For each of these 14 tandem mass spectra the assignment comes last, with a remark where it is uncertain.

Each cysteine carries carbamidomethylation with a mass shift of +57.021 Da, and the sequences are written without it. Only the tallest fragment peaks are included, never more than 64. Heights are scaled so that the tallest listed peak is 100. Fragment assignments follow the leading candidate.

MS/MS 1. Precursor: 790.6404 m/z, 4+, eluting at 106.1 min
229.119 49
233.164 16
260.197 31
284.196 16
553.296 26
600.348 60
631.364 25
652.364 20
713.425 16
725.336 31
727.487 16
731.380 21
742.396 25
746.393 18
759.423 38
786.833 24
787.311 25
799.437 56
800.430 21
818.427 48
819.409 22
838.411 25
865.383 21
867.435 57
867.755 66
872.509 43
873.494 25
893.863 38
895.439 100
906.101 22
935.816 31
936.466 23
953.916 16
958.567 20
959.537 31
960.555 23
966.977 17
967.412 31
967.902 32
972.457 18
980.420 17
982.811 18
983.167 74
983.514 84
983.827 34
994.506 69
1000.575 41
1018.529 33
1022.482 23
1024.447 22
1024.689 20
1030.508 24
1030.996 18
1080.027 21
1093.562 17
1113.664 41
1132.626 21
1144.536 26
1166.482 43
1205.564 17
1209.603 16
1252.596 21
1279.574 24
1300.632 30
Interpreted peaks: none made
Interpretation: unknown

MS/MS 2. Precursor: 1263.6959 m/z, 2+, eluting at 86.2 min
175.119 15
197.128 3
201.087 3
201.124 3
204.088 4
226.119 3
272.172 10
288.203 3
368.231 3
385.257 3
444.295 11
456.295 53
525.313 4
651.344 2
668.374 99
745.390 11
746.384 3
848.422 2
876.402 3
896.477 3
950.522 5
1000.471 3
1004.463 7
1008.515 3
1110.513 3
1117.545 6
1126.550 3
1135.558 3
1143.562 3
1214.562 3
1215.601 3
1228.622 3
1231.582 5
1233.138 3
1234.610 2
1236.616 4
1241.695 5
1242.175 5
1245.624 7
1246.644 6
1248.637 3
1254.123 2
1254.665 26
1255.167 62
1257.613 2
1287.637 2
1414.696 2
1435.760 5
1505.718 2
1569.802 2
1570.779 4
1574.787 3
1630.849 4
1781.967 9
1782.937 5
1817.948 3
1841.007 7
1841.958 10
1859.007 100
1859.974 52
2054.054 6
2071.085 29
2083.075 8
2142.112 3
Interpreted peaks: 1859.007 is b17, 668.374 is y6, 1255.167 is p-NH3++, 456.295 is y4, 2071.085 is b19, 1254.665 is p-H2O++, 175.119 is y1, 1841.958 is b17-NH3, 2054.054 is b19-NH3, 2142.112 is b20, 201.124 is int(VT), 288.203 is y2, 896.477 is y8, 385.257 is y3, 368.231 is y3-NH3, 651.344 is y6-NH3
Interpretation: QLTSYVGSVRPLVTELDPDAPIR 0.90
Chemical formula: C112H184N30O36; Calculated monoisotopic mass: 2525.3490 Da

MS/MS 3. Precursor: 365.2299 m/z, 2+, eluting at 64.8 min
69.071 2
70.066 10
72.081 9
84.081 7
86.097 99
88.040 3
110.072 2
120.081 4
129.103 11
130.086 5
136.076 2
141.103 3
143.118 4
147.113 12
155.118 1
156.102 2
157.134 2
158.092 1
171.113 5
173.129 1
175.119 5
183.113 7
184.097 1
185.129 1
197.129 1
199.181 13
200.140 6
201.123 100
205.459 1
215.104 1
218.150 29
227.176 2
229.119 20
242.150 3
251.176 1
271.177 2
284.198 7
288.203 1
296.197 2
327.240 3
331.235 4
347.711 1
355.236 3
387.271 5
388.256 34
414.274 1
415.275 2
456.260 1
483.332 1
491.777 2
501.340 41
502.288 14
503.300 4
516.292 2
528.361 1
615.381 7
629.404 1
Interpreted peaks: 201.123 is a2, 86.097 is immonium L/I, 501.340 is y5, 388.256 is y4, 218.150 is y2, 229.119 is b2, 199.181 is int(LI-CO), 147.113 is y1, 129.103 is y1-H2O, 284.198 is int(LIG), 84.081 is immonium K-NH3, 200.140 is y2-H2O, 171.113 is int(IG), 130.086 is y1-NH3, 331.235 is y3, 143.118 is int(IG-CO), 242.150 is int(GIA), 355.236 is int(IGIA), 88.040 is a1, 227.176 is int(LI), 157.134 is int(IA-CO), 251.176 is y5++, 185.129 is int(IA)
Interpretation: DLIGIAK 0.80

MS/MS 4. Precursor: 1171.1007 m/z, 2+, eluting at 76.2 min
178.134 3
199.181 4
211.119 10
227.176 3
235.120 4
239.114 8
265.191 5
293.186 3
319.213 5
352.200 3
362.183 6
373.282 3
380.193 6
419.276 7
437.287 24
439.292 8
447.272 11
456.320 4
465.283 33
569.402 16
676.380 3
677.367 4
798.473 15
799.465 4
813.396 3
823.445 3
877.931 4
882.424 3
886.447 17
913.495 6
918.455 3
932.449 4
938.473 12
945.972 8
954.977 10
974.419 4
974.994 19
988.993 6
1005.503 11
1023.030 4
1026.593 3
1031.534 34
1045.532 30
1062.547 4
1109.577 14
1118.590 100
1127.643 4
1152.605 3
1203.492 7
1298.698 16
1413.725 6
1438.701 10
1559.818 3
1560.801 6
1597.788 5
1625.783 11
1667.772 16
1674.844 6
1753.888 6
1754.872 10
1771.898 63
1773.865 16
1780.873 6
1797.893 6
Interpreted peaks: none made
Interpretation: no peptide assigned

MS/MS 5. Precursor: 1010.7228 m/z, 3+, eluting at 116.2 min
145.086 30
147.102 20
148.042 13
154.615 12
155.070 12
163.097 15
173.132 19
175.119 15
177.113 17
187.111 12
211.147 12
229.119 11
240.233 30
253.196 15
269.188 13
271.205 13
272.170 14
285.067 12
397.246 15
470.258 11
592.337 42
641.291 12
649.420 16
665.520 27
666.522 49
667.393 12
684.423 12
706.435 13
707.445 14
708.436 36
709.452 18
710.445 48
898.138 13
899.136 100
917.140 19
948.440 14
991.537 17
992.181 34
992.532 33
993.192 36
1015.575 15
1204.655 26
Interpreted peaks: none made
Interpretation: unknown

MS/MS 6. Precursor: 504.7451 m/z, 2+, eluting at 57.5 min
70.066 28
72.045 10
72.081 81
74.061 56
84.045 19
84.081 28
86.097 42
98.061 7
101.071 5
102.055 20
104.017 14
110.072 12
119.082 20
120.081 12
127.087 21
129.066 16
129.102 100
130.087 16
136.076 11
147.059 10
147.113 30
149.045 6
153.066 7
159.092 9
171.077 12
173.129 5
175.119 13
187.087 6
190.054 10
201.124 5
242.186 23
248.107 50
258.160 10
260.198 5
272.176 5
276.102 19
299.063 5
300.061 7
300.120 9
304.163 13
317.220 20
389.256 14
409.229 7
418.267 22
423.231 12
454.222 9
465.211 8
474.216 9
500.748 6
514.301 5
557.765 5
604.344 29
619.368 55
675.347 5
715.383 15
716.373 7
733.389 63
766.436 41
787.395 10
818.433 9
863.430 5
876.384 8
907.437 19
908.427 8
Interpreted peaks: none made
Interpretation: not identified

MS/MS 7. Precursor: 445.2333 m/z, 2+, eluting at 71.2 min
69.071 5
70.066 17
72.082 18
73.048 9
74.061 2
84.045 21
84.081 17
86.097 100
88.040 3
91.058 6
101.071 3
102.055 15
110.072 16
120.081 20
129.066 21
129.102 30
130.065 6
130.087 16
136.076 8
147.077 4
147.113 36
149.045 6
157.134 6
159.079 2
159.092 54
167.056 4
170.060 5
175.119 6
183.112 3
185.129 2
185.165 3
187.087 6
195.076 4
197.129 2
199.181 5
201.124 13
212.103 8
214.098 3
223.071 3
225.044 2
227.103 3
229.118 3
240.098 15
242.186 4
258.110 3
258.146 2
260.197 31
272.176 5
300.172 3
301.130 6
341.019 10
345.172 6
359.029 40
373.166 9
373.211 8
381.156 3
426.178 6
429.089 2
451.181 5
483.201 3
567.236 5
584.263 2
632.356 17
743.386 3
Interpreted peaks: none made
Interpretation: no reliable match

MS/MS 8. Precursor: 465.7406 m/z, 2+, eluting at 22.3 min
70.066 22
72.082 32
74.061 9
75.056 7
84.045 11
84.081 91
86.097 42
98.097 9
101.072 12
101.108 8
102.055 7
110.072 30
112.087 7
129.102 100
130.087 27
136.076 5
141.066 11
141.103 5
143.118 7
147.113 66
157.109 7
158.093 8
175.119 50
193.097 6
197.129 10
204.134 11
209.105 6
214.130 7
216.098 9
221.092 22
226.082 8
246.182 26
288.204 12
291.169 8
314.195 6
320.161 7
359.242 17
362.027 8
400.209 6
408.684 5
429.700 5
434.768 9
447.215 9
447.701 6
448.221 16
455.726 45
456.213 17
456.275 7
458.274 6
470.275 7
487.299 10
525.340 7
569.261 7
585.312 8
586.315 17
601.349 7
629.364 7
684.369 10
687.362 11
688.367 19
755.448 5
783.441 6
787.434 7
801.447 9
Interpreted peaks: none made
Interpretation: unidentified

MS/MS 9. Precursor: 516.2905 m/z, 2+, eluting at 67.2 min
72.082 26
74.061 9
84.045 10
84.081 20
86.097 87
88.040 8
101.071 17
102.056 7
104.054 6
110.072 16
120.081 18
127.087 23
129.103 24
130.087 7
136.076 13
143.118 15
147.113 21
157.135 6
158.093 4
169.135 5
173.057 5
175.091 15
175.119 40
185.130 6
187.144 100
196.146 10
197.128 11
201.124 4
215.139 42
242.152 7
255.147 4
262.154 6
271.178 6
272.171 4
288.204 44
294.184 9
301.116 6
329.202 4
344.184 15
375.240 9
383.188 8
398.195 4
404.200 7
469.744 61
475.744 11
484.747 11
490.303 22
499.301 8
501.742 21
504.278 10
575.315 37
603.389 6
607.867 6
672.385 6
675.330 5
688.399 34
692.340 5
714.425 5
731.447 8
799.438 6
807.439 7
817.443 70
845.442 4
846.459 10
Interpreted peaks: 187.144 is a2, 86.097 is immonium L/I, 817.443 is y7, 288.204 is y2, 215.139 is b2, 175.119 is y1, 575.315 is y5, 688.399 is y6, 344.184 is b3, 197.128 is b2-H2O, 84.045 is immonium E-H2O, 74.061 is a1, 102.056 is immonium E, 157.135 is int(AL-CO), 799.438 is y7-H2O, 271.178 is y2-NH3, 185.130 is int(AL), 158.093 is y1-NH3, 201.124 is int(LS)
Interpretation: TLELSEALR 0.80

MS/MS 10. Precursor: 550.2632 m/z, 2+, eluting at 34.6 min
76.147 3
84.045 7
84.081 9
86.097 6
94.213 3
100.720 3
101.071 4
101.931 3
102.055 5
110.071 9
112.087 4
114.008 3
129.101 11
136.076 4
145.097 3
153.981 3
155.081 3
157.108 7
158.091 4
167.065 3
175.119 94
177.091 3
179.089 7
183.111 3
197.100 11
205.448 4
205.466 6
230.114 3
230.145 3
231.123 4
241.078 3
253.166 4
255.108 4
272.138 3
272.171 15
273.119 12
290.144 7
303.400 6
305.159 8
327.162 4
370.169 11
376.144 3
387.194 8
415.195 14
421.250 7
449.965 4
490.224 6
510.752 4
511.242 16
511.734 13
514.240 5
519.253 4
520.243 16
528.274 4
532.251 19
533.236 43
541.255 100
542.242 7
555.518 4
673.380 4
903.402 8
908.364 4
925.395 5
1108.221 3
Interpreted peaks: none made
Interpretation: not identified

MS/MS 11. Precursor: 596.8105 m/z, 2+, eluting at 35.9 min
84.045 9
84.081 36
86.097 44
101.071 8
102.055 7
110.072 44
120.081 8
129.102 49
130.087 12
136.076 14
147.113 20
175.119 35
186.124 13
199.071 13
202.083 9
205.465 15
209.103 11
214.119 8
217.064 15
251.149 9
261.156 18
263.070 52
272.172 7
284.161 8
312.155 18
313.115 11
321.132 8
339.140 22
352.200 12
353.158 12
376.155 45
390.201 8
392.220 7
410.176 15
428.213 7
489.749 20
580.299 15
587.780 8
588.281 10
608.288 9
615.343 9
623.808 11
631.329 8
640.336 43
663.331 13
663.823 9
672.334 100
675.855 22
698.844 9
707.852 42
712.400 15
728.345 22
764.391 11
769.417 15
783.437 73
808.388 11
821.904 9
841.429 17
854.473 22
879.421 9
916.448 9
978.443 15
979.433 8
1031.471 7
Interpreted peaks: 783.437 is y7, 86.097 is immonium L/I, 110.072 is immonium H, 175.119 is y1, 854.473 is y8, 339.140 is b3, 410.176 is b4, 202.083 is b2, 84.045 is immonium E-H2O, 321.132 is b3-H2O, 102.055 is immonium E, 392.220 is y7++
Interpretation: NSHAPPAETIR 0.50

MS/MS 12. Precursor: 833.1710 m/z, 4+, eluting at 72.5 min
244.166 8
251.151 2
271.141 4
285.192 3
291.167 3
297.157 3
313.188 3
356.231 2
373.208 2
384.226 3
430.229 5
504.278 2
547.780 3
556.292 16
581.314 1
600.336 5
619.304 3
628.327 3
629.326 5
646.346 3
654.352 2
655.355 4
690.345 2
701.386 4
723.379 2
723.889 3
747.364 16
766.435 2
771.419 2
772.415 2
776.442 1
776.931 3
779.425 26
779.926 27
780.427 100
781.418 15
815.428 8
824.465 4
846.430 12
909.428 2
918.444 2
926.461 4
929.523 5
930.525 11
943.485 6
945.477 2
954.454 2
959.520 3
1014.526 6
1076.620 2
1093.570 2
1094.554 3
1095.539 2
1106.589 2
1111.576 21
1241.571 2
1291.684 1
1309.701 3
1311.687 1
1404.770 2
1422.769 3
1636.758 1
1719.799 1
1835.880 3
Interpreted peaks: none made
Interpretation: no peptide assigned

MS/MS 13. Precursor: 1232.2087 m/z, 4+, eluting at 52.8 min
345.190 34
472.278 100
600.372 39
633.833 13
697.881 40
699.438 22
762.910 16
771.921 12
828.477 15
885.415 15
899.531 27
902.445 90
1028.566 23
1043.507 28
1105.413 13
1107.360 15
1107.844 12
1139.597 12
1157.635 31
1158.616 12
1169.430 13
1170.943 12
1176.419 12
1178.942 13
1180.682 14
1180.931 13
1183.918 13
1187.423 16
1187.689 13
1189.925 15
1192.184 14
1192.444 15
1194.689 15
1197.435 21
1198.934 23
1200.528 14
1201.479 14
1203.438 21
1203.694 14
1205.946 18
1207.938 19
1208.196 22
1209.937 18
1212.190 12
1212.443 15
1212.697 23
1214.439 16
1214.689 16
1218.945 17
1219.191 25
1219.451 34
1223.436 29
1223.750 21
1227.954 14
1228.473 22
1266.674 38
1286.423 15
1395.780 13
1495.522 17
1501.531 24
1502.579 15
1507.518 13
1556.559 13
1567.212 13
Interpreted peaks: none made
Interpretation: none found

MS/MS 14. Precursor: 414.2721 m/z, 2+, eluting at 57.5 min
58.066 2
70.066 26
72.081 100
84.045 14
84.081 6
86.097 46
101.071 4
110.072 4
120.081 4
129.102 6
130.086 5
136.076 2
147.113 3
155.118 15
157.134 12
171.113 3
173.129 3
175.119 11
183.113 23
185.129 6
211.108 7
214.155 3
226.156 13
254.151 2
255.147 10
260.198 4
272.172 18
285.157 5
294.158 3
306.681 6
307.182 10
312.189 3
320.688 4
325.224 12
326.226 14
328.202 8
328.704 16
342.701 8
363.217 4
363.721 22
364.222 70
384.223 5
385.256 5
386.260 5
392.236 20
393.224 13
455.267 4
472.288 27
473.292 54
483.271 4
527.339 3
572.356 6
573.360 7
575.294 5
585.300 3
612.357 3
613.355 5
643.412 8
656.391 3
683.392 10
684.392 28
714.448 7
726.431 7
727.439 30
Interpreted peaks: none made
Interpretation: not identified

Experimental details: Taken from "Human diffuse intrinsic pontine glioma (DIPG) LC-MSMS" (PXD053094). Sample source (organism): Homo sapiens. Whole-cell lysates of DIPG cells immunoprecipitated with anti-Flag affinity gel, eluates run on SDS-PAGE, Coomassie-stained bands excised, in-gel digested and analysed by LC-MS/MS on a Q Exactive HF; database search against human UniProt at 1% FDR. Recorded for this sample: material: anti-Flag immunoprecipitate from whole-cell lysate; extract: Flag affinity pull-down, SDS-PAGE gel bands. The enzyme used for digestion was trypsin. Instrument: Q Exactive HF, HCD.